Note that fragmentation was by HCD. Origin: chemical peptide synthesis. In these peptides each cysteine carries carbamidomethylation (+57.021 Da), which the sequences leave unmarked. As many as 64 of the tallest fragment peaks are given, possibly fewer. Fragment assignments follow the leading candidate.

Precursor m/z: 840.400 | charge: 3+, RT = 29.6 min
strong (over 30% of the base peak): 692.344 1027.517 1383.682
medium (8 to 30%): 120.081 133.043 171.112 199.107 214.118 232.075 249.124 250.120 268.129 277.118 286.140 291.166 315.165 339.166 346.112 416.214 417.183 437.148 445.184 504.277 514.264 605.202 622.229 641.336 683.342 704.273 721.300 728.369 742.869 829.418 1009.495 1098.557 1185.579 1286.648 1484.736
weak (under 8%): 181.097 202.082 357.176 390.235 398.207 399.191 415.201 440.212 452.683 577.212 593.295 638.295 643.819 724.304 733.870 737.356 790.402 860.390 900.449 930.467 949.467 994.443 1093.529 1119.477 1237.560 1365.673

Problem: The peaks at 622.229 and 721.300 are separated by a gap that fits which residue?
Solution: The separation is 99.071, consistent with valine (V) at residue mass 99.068.

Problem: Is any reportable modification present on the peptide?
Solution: Negative.

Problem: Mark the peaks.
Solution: 291.166 y3 +GSK, 390.235 y4 +V, 504.277 y5 +N, 641.336 y6 +H, 728.369 y7 +S, 829.418 y8 +T, 930.467 y9 +T, 1027.517 y10 +P, 514.264 y10 2+, 1098.557 y11 +A, 1185.579 y12 +S, 593.295 y12 2+, 1286.648 y13 +T, 643.819 y13 2+, 1383.682 y14 +P, 692.344 y14 2+, 1484.736 y15 +T, 742.869 y15 2+, 277.118 b2 +FE, 437.148 b3 +C, 622.229 b5 +AN, 721.300 b6 +V, 1009.495 y10-H2O, 1365.673 y14-H2O, 683.342 y14-H2O 2+, 733.870 y15-H2O 2+, 790.402 y16-H2O 2+, 605.202 b5-NH3, 704.273 b6-NH3, 1119.477 b10-NH3, 249.124 a2, 171.112 TP-CO internal, 181.097 TP-H2O internal, 199.107 TP internal, 202.082 NS internal, 214.118 NV internal, 232.075 CA internal, 268.129 PTS-H2O internal, 286.140 PTS internal, 315.165 NSL internal, 357.176 PTSA internal, 416.214 NSLT internal, 445.184 CANV internal, 120.081 F immonium, 133.043 C(cam) immonium

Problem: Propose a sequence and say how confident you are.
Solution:
1. FECANVNSLTPTSAPTTSHNVGSK | 99%